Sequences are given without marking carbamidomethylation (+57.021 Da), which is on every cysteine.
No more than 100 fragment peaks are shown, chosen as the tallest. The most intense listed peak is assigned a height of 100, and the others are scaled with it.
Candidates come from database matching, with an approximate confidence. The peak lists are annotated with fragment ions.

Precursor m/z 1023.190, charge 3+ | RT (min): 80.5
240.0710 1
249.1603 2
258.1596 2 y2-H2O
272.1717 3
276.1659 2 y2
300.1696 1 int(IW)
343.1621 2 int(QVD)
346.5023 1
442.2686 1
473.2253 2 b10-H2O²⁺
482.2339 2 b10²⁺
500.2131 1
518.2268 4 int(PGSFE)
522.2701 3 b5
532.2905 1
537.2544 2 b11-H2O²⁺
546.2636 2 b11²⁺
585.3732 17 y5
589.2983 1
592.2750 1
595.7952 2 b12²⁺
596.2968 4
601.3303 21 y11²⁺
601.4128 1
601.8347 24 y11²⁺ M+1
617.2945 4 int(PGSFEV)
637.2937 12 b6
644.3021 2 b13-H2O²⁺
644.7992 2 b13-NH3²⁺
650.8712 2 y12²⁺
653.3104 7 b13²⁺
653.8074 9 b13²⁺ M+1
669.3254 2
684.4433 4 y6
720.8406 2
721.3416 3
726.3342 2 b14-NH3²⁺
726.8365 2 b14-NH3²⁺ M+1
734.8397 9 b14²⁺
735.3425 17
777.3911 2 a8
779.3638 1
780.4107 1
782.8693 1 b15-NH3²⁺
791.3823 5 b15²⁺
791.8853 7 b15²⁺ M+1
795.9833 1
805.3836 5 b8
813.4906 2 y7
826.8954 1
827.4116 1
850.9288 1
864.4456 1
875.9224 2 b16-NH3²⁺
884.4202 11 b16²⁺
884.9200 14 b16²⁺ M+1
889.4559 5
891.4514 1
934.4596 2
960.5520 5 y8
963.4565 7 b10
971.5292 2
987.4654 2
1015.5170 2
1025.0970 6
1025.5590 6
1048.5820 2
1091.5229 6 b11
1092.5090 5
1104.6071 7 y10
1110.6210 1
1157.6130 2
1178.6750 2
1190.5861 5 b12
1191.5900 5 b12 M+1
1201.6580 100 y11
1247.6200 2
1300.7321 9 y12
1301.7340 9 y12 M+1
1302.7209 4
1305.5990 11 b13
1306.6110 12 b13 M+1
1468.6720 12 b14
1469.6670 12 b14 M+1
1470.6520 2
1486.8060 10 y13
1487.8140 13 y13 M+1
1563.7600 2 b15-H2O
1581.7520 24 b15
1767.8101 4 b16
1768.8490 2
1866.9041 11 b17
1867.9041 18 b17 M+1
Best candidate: HGIDVDPAGTQVDYIWVPGSFEVPLVTR (high, 99%)
Formula: C141H211N35O42
Explained intensity: 83%
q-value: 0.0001
Protein: 6,7-dimethyl-8-ribityllumazine synthase (ribH, P73527)
Stretches of unproven order: H1-V5, P7-A8, G9-T10, G19-S20, P24-V26, T27-R28

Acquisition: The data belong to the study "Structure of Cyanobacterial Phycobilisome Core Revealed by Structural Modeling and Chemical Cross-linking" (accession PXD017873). Taxonomy: Synechocystis sp. PCC 6803 substr. GT-S. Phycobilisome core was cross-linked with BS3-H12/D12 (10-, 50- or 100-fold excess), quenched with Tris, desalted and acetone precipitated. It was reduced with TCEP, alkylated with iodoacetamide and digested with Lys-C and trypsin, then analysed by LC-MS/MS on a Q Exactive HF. Sample details: treatment: BS3 chemical cross-linking. The sample was digested using trypsin. What were the spectra measured on? Q Exactive HF.